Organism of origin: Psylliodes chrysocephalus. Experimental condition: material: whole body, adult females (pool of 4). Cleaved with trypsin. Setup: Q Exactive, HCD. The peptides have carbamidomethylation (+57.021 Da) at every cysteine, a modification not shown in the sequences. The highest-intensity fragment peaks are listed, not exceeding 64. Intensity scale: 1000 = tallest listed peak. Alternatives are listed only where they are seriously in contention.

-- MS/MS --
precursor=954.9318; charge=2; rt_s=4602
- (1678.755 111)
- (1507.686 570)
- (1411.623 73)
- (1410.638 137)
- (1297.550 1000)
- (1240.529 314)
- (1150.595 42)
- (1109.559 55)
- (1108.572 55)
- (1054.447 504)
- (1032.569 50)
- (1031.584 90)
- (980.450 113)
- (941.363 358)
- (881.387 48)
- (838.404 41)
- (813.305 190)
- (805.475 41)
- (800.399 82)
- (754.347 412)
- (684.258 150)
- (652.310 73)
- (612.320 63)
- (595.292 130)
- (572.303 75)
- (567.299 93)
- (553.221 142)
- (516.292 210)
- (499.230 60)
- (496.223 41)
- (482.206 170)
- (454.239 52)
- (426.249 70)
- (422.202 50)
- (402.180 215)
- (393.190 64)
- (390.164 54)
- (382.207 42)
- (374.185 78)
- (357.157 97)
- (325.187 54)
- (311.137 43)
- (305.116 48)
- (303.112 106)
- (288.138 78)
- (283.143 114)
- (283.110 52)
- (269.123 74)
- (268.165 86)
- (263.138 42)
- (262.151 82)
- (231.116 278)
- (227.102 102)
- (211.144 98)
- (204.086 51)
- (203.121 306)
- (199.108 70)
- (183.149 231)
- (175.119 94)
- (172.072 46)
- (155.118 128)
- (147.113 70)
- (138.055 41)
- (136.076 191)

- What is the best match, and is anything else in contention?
  VMGNPIGWLQEMCMSR [99%]

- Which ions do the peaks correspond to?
  175.119 y1 | 262.151 y2 | 393.190 y3 | 553.221 y4 | 684.258 y5 | 813.305 y6 | 941.363 y7 | 1054.447 y8 | 1240.529 y9 | 1297.550 y10 | 1410.638 y11 | 1507.686 y12 | 754.347 y12^2+ | 1678.755 y14 | 231.116 b2 | 288.138 b3 | 402.180 b4 | 499.230 b5 | 612.320 b6 | 482.206 b5-17 | 595.292 b6-17 | 652.310 b7-17 | 203.121 a2 | 374.185 a4 | 172.072 internal GN | 183.149 internal PI-28 | 211.144 internal PI | 268.165 internal PIG | 269.123 internal GNP | 303.112 internal MGN | 325.187 internal NPI | 382.207 internal GNPI

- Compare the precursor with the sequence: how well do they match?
  The calculated m/z equals 954.9330; accordingly, the error equals -1.3 ppm.

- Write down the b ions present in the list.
  b2, b3, b4, b5 and b6.

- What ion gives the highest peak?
  m/z 1297.550 = y10; the last 10 residues (GWLQEMCMSR), charge 1+.